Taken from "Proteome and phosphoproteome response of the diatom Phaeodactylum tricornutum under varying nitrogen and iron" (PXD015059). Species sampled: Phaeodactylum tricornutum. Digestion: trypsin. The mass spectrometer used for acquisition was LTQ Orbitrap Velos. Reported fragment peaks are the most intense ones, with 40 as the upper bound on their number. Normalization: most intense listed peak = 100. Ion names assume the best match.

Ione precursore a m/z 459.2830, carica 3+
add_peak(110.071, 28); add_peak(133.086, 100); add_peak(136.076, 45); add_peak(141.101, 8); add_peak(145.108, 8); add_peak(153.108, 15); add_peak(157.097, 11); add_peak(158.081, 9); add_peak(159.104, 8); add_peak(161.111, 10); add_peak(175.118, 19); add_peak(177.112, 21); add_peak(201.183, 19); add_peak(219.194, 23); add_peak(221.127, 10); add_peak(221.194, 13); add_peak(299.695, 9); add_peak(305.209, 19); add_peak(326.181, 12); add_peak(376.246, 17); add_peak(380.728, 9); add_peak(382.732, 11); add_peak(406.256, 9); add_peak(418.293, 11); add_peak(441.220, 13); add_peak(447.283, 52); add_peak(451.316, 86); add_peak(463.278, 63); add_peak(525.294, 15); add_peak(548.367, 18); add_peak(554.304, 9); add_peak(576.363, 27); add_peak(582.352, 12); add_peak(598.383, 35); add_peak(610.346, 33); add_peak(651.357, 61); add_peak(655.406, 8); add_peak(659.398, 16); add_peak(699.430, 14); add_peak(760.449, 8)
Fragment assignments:
* 299.695 = y2 2+
* 305.209 = intact tag
* 406.256 = b1
* 451.316 = y1
* 463.278 = b2
* 548.367 = a3
* 576.363 = b3
* 598.383 = y2
* 659.398 = b4-H2O
* 699.430 = y3
* 760.449 = b5-H2O
Peptide candidates: {"(itraq8)-TGITTFK(itraq8)": "99%"}
Precursor mass error: -4.4 ppm
Share of listed intensity explained: 33%
Observed mass: 1374.827 Da